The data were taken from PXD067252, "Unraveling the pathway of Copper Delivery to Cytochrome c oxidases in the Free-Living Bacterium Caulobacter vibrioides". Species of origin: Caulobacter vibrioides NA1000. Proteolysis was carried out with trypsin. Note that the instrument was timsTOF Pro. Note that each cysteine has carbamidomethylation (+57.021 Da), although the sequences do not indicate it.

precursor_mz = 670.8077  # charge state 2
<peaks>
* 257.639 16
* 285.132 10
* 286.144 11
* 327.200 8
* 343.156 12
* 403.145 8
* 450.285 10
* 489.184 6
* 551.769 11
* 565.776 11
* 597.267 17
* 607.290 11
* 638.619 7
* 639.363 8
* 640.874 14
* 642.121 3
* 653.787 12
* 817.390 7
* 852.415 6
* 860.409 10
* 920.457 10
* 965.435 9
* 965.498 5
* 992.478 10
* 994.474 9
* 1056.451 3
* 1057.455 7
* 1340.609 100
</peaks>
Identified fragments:
* 852.415 = y7
* 597.267 = y10++
* 285.132 = b2
* 489.184 = b4
* 992.478 = y9-CH4SO
Proposed peptide: FHGM[+15.9949]SEADFKR
Conf.: probable
Mods: oxidation on M4
Mass error: +2.2 ppm
Bonds covered: 3 of 10
Protein match: Ubiquinol oxidase subunit 2 (qoxA, A0A0H3C994)
Position in protein: 234-244
Taxon: Caulobacter vibrioides
Neutral mass: 1339.601 Da
Residues the ladder does not order: G3-M4, S5-R11